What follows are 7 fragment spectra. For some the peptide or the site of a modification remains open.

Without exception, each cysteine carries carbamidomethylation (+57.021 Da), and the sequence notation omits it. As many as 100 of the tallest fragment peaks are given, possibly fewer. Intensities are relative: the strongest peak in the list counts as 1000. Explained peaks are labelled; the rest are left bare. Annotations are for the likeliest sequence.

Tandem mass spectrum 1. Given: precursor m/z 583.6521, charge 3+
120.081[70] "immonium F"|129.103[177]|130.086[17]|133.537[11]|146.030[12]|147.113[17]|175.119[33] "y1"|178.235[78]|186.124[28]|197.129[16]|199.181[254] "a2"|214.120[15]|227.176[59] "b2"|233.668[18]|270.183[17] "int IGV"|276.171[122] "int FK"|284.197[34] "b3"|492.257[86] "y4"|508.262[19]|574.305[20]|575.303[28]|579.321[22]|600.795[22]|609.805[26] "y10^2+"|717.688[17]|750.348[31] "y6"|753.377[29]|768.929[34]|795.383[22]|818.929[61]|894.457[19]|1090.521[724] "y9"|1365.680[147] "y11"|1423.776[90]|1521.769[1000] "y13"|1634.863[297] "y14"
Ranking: {"IIGVFKPKDEEPYGR selected as M+1": "99%"}
Calculated monoisotopic mass: 1746.9305 Da | Protein's organism: Trichoplusia ni | Residues the ladder does not order: P7-D9, P12-G14

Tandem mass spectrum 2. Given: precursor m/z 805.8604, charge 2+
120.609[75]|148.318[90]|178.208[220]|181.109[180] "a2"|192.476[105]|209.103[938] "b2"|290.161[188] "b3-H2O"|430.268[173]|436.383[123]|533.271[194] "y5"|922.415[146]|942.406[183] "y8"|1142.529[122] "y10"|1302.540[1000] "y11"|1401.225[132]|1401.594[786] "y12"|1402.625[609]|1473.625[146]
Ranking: {"HAVCSLYMDEATGR selected as M+1": "90%"}
Calculated monoisotopic mass: 1608.7025 Da | Protein's organism: Trichoplusia ni | Residues the ladder does not order: H1-A2, S5-L6, Y7-D9, E10-R14

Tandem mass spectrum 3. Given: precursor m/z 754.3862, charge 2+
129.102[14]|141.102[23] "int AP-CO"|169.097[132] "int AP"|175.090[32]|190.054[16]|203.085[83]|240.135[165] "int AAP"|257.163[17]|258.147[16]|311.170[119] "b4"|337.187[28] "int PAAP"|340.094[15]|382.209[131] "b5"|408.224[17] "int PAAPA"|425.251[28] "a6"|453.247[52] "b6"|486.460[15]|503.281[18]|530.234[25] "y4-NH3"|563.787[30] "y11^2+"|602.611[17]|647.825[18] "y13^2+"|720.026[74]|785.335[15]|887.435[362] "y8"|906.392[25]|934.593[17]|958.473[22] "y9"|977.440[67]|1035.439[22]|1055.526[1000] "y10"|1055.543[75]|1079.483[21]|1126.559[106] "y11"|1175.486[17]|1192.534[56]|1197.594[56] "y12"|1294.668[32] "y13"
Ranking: {"AAAPAAPAPTAAW[+31.9898]GPR": "35%"}

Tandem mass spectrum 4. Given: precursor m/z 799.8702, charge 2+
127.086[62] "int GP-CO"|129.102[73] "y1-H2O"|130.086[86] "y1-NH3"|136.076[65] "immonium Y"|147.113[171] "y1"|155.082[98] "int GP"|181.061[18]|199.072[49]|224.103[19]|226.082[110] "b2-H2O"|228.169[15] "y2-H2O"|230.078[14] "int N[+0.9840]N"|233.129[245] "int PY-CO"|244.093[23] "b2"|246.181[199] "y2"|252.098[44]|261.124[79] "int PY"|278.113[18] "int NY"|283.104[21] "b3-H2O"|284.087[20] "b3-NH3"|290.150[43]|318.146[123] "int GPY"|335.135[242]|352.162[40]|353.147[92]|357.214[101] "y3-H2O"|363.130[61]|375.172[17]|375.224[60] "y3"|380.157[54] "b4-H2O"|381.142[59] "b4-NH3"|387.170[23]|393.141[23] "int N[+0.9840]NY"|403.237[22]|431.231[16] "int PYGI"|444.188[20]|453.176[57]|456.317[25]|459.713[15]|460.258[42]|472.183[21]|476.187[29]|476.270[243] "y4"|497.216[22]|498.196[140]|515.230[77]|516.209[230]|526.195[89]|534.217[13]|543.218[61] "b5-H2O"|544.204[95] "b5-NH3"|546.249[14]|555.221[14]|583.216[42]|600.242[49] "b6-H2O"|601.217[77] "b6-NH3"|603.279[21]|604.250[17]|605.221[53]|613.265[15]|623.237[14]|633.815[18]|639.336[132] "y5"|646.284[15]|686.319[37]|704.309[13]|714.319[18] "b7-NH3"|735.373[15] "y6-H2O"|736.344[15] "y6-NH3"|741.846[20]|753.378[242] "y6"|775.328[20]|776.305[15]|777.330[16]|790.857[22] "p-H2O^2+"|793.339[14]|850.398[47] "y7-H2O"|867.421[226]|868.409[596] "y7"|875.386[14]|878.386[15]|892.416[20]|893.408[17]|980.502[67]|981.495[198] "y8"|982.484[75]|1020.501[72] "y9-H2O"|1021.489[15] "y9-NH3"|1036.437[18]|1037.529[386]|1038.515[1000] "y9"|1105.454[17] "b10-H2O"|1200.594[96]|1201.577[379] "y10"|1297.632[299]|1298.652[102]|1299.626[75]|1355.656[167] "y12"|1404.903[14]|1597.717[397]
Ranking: {"ENGPYGIN[+0.9840]NYTEVK": "95%"}
Calculated monoisotopic mass: 1597.7260 Da | Mass error: -0.1 ppm | Residues the ladder does not order: E1-N2, G3-P4

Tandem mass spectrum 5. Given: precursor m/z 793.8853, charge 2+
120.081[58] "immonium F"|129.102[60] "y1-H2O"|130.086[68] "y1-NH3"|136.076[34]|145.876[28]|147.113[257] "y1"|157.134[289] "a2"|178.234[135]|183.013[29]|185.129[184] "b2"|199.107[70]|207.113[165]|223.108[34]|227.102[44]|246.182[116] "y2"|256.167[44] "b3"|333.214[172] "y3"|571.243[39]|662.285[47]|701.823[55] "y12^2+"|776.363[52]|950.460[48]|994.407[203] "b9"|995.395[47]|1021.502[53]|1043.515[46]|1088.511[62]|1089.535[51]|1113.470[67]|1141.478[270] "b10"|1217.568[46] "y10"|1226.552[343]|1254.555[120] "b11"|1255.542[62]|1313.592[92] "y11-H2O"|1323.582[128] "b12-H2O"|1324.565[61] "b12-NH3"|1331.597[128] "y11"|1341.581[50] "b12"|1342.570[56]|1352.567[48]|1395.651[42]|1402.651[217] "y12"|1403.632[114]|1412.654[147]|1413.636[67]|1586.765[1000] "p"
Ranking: {"AIANECQANFISVK, carrying a sodium ion in place of a proton (+21.982 Da) at an undetermined site": "90%"}

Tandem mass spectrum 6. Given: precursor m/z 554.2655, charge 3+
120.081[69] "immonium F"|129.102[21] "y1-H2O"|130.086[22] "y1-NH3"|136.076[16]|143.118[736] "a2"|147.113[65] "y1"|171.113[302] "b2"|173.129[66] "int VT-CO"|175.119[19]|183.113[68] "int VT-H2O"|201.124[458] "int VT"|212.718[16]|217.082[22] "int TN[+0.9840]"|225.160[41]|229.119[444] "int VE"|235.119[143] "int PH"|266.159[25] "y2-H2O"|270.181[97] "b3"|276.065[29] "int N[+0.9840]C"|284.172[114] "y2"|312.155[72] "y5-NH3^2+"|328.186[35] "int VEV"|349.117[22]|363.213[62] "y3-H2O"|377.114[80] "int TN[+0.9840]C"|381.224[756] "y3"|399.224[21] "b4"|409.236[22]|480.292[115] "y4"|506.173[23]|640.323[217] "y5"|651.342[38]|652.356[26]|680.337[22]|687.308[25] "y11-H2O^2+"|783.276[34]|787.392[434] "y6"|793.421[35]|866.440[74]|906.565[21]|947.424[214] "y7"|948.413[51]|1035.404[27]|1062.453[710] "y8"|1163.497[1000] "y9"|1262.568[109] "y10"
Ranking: {"GIVEVTN[+0.9840]CFCVPHK": "99%"}
Calculated monoisotopic mass: 1659.7749 Da | Mass error: -0.1 ppm | Protein's organism: Trichoplusia ni | Residues the ladder does not order: G1-I2

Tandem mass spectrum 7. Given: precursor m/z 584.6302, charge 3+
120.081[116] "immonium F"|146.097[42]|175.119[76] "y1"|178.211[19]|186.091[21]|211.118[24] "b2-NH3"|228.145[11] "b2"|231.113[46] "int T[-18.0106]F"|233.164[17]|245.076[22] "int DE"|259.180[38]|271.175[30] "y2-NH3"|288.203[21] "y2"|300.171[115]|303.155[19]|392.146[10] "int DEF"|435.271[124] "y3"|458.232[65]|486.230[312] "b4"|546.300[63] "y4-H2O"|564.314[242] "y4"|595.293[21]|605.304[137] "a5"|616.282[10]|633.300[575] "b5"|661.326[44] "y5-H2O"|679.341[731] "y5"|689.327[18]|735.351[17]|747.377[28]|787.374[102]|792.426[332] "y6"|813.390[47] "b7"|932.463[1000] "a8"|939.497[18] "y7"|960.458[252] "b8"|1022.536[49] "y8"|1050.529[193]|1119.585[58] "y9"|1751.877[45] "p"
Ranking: {"AREEFPT[-18.0106]FIDEFIR": "90%"}
Calculated monoisotopic mass: 1750.8679 Da | Mass error: +0.5 ppm | Residues the ladder does not order: A1-R2

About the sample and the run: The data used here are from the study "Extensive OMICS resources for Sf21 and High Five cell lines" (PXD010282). Species in the dataset: Spodoptera frugiperda and Trichoplusia ni. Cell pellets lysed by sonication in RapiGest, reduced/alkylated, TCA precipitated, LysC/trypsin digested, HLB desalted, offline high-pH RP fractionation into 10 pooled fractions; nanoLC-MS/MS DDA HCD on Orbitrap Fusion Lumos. The digesting enzyme was trypsin. Fragments with a clear isotope pattern were recalculated as singly charged ions.